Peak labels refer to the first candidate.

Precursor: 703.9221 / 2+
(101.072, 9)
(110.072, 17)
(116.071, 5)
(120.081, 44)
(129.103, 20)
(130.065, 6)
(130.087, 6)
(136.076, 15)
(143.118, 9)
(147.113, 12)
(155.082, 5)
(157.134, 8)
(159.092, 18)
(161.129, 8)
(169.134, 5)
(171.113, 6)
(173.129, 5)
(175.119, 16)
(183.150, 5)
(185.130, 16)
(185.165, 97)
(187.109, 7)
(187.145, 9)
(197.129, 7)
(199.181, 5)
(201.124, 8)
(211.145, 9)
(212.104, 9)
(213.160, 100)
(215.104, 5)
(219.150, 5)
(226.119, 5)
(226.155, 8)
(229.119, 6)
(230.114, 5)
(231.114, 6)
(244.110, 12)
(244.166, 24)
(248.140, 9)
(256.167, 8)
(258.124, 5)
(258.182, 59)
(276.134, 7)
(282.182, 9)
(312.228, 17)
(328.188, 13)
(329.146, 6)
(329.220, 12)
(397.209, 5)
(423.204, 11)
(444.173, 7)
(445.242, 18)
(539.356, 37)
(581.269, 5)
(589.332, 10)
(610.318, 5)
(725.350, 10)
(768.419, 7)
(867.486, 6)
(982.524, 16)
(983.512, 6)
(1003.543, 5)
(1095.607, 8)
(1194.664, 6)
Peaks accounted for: nothing assigned
Matches: unknown

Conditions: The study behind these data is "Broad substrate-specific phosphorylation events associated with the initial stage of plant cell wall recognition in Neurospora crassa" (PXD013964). Sample: Neurospora crassa. Sample details: strain: FGSC 2489; genotype: wild type; medium: Vogel's salts, pre-grown on 2% sucrose; treatment: cellobiose; dose: 0.5%; time: 2 minute. The enzyme used for digestion was trypsin. Mass spectrometer: Q Exactive.